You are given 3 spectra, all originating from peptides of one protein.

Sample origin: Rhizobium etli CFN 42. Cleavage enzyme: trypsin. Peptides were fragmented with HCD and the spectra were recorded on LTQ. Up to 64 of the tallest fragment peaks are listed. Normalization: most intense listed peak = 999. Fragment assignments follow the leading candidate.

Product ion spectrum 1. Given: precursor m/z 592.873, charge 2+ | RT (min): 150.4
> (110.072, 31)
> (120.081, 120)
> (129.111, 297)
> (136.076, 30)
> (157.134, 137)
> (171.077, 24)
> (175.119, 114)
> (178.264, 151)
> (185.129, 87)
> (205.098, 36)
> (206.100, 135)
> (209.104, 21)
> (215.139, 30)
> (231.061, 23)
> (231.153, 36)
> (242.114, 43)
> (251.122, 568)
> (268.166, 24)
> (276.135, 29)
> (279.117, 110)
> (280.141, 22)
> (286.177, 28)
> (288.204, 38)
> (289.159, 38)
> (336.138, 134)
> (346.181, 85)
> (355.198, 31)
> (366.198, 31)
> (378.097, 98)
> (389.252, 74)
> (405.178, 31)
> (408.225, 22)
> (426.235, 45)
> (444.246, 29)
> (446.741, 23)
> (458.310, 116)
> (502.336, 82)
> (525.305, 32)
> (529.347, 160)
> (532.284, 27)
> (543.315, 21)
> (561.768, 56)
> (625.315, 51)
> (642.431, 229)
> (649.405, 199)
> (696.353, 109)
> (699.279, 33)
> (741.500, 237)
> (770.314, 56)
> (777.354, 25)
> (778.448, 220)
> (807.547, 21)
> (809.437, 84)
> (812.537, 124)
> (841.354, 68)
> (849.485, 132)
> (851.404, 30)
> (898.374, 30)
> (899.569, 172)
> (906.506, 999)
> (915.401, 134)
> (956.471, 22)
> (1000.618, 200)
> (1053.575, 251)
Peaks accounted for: a2 = 157.134; y1 = 175.119; b2 = 185.129; b3-18 = 268.166; b3 = 286.177; y2 = 288.204; b4-18 = 355.198; b5-18 = 426.235; b5 = 444.246; y4 = 458.310; b6-18 = 525.305; y5 = 529.347; b6 = 543.315; y6 = 642.431; y7 = 741.500; y8 = 812.537; y9 = 899.569; y10 = 1000.618
Possible peptides: {"ALTSAVLAGLIR": "99%"}

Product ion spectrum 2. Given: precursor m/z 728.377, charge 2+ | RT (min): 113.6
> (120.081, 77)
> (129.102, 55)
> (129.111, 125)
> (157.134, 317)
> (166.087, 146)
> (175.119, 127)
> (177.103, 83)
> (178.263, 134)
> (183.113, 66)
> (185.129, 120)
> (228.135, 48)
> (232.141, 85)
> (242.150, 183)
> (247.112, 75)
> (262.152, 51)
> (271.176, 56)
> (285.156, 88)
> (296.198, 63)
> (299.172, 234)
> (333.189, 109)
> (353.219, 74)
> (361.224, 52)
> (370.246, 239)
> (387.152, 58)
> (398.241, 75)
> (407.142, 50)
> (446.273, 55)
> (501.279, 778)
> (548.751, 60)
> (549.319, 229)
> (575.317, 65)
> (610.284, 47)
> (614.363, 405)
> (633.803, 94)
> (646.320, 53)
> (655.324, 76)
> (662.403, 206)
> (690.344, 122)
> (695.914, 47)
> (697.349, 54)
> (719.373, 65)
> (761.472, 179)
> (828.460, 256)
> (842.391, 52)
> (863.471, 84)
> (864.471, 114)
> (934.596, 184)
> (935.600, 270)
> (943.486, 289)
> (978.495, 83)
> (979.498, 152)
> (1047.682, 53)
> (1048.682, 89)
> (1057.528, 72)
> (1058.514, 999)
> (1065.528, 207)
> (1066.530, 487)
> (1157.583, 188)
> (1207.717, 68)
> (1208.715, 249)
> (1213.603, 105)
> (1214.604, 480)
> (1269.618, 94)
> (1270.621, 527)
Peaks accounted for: y1 = 175.119; internal GIG = 228.135; b3 = 242.150; y2 = 262.152; a4 = 271.176; b4 = 299.172; y3 = 333.189; internal IPAA = 353.219; a5 = 370.246; internal GVDN[Deamidated] = 387.152; b5 = 398.241; y5 = 501.279; b7-18 = 610.284; y6 = 614.363; prec-18^2 = 719.373; y8 = 828.460; b9 = 842.391; y9 = 943.486; y10 = 1058.514; y11 = 1157.583; y12 = 1214.604
Possible peptides: {"AGIGVDN[Deamidated]VDIPAASR": "99%"}

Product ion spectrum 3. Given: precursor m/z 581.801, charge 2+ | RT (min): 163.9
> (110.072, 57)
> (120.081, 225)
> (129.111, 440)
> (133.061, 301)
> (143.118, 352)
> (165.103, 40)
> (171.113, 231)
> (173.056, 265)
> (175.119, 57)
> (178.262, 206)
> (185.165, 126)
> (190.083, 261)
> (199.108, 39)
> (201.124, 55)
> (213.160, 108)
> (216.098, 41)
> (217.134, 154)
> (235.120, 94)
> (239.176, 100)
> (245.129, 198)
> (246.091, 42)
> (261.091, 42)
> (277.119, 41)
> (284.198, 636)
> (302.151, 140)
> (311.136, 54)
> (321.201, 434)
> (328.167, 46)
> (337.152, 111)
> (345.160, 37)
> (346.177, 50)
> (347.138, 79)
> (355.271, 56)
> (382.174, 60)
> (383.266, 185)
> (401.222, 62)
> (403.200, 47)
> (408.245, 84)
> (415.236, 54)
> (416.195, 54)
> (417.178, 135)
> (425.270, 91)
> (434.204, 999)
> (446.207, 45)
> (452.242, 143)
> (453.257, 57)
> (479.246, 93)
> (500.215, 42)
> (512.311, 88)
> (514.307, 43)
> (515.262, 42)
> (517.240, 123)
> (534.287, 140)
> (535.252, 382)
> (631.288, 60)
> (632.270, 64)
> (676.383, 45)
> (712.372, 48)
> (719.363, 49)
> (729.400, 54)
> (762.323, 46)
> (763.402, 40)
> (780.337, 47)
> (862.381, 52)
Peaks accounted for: immonium F = 120.081; y1 = 133.061; a2 = 143.118; b2 = 171.113; y2-17 = 173.056; internal IV-28 = 185.165; y2 = 190.083; internal TP = 199.108; internal IV = 213.160; internal NT = 216.098; internal PF-28 = 217.134; internal PF = 245.129; internal MN = 246.091; b3 = 284.198; internal PFG = 302.151; internal TPF-18 = 328.167; y3 = 337.152; internal VMN = 345.160; internal TPF = 346.177; internal MNT = 347.138; a4 = 355.271; b4 = 383.266; internal TPFG = 403.200; y4-18 = 416.195; y4-17 = 417.178; y4 = 434.204; internal VMNT = 446.207; b5 = 514.307; y5-18 = 517.240; y5 = 535.252; y6-18 = 631.288; y6-17 = 632.270; b7-17 = 712.372; b7 = 729.400; y7-18 = 762.323; y7 = 780.337; y8-17 = 862.381
Possible peptides: {"GIIVMNTPFGN": "99%"}

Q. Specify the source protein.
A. D-3-phosphoglycerate dehydrogenase (serA, Q2K4M6).

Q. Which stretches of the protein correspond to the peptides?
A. AGIGVDNVDIPAASR (74-88), GIIVMNTPFGN (90-100), ALTSAVLAGLIR (367-378).

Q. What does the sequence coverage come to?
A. Sequence coverage is 7% (38 of 531 residues).